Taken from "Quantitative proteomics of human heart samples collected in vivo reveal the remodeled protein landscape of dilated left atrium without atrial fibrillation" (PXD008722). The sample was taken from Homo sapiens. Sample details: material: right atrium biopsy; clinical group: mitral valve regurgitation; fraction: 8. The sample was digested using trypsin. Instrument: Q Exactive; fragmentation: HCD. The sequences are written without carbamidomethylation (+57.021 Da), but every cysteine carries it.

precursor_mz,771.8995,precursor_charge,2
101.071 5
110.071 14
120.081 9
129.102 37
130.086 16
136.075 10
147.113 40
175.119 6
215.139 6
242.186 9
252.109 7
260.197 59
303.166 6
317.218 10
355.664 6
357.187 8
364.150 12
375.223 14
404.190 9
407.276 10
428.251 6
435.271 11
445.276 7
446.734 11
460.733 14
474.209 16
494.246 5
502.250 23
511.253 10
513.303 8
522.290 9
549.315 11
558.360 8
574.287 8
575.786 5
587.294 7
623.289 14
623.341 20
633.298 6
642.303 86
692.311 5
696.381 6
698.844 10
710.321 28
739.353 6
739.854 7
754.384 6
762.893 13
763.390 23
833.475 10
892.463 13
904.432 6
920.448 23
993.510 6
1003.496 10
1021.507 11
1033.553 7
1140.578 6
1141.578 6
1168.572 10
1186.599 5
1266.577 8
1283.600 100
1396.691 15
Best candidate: RAEHESPITFDLK [0.99]
Modifications: none
Formula: C68H107N19O22
Calculated monoisotopic mass: 1541.7838 Da
Bonds covered: 10 of 12
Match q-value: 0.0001
Source protein: Isoform 6 of Titin (TTN, Q8WZ42-6)
Residues: 4565-4577
Species: Homo sapiens
Observed mass: 1541.784 Da
Order not fixed by the main ion series: R1-E3
Marked peaks:
ion	m/z
y1	147.113
y2	260.197
y3	375.223
y4	522.290
y5	623.341
y7	833.475
y10	1186.599
b3	357.187
b4	494.246
b5	623.289
b6	710.321
b6(2+)	355.664
b7(2+)	404.190
b8(2+)	460.733
b9	1021.507
b9(2+)	511.253
b10	1168.572
b11	1283.600
b11(2+)	642.303
b12	1396.691
b12(2+)	698.844
y1-H2O	129.102
y1-NH3	130.086
y2-H2O	242.186
b6-H2O	692.311
b9-H2O	1003.496
b9-H2O(2+)	502.250
b10-H2O(2+)	575.786
b11-NH3	1266.577
b11-H2O(2+)	633.298
a9	993.510
a10	1140.578
precursor-H2O(2+)	762.893
precursor-NH3(2+)	763.390
internal IT	215.139
internal TFD	364.150
internal PITFD	574.287
imm H	110.071
imm F	120.081
a10 isotope	1141.578